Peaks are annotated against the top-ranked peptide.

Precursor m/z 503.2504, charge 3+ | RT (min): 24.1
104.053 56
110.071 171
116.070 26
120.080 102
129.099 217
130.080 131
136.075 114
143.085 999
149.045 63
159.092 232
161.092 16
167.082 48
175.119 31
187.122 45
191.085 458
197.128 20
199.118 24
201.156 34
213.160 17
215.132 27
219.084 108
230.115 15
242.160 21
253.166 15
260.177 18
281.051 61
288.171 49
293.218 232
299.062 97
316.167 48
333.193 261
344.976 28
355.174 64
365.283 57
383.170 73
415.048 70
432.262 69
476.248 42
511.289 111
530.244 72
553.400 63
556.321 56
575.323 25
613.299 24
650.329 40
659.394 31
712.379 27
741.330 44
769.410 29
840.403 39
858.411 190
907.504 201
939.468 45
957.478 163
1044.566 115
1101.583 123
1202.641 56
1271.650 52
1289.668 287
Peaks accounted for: 333.193 -> y2 +WK, 432.262 -> y3 +V, 659.394 -> y5 +QV, 907.504 -> y7 +FT, 1044.566 -> y8 +H, 1101.583 -> y9 +G, 1202.641 -> y10 +T, 1289.668 -> y11 +S, 316.167 -> y2-NH3, 1271.650 -> y11-H2O, 191.085 -> a2, 383.170 -> STGH internal, 104.053 -> immonium M, 110.071 -> immonium H, 120.080 -> immonium F, 159.092 -> immonium W
Matches:
1. SMSTGHFTQVVWK 99%
Elemental formula: C68H102N18O19S; Explained intensity: 39%; Bonds covered: 8 of 12; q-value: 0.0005

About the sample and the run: The protease here was trypsin.